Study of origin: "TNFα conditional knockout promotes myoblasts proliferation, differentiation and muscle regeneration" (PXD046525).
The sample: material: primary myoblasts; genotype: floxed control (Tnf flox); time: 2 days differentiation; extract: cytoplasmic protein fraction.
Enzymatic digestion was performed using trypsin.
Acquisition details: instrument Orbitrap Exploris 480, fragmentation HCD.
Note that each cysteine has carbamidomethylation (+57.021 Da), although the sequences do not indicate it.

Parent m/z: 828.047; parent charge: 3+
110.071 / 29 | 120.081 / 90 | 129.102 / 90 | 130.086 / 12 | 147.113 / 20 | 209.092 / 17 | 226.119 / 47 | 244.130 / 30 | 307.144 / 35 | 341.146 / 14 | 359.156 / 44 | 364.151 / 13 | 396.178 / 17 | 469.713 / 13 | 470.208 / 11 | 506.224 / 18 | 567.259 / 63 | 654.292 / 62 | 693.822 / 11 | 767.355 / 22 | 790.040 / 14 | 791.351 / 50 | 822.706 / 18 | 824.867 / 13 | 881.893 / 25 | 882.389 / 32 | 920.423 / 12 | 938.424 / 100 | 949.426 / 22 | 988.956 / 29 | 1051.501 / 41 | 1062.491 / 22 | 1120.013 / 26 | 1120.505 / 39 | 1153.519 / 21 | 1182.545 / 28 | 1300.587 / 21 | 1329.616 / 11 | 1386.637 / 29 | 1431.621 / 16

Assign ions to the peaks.
147.113,y1 +K
307.144,y2 +C
470.208,y3 +Y
567.259,y4 +P
654.292,y5 +S
791.351,y6 +H
396.178,y6++
938.424,y7 +F
469.713,y7++
1051.501,y8 +I
1182.545,y9 +M
1329.616,y10 +F
1386.637,y11 +G
693.822,y11++
767.355,y12++ +F
824.867,y13++ +D
881.893,y14++ +N
988.956,y16++ +TL
1062.491,y17++ +F
1120.013,y18++ +D
244.130,b2 +DK
359.156,b3 +D
506.224,b4 +F
949.426,b8
1153.519,b10 +FG
1300.587,b11 +F
1431.621,b12 +M
129.102,y1-H2O
130.086,y1-NH3
226.119,b2-H2O
341.146,b3-H2O
364.151,internal DFT
110.071,imm(H)
120.081,imm(F)
882.389,y14++ M+1

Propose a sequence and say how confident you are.
DKDFTLNDFGFMIFHSPYCK
Certainty: 0.99

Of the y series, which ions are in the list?
y1, y2, y3, y4, y5, y6, y7, y8, y9, y10, y11, y12, y13, y14, y16, y17 and y18.